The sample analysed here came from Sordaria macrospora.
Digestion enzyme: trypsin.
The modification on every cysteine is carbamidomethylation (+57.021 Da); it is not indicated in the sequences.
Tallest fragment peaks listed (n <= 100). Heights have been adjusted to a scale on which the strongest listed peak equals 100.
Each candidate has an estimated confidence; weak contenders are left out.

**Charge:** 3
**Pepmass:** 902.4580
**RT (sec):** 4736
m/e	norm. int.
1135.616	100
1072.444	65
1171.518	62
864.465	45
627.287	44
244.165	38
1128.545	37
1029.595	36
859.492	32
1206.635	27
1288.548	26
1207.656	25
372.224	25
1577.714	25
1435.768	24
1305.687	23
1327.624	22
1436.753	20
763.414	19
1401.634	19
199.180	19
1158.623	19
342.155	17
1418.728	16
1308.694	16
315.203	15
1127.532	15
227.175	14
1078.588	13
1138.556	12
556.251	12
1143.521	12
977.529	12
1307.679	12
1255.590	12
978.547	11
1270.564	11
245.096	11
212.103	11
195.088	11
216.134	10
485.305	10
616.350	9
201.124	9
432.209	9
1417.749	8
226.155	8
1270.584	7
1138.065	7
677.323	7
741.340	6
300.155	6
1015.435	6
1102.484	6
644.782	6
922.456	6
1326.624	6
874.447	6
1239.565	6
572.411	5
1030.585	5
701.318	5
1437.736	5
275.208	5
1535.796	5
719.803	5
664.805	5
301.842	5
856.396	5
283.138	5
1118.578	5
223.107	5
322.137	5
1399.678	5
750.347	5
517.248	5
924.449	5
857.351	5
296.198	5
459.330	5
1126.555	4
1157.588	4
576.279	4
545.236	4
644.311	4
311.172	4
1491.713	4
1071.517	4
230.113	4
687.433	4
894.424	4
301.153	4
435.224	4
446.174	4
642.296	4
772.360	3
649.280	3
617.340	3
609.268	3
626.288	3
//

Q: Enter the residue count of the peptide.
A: 28 amino acid residues.

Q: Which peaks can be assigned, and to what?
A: [(244.165, "y2"), (315.203, "y3"), (372.224, "y4"), (485.305, "y5"), (616.350, "y6"), (763.414, "y7"), (864.465, "y8"), (1078.588, "y10"), (1135.616, "y11"), (1206.635, "y12"), (1307.679, "y13"), (1435.768, "y15"), (195.088, "b2"), (342.155, "b3"), (556.251, "b5"), (627.287, "b6"), (1015.435, "b10"), (1072.444, "b11"), (1171.518, "b12"), (1270.584, "b13"), (1327.624, "b14"), (750.347, "b16^2+"), (226.155, "y2-H2O"), (1118.578, "y11-NH3"), (1417.749, "y15-H2O"), (1418.728, "y15-NH3"), (609.268, "b6-H2O"), (741.340, "b16-H2O^2+"), (1143.521, "a12"), (212.103, "int(GAT-H2O)"), (230.113, "int(GAT)"), (245.096, "int(PM(ox))"), (545.236, "int(PM(ox)SGGV)")]

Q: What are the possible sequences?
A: {"GHFVDAPM(ox)SGGVVGATAGTLTFMLGAPK": "good, 90%"}
Likely interfering peptide: SKTDPTDDELGELFEGIGDDIAIKK (3+, m/z 902.78): b2 216.134, y2 275.208, b4 432.209, y4 459.330, y5 572.411, y8 859.492, y10 1029.595, b10 1102.484, b12 1288.548, b13 1401.634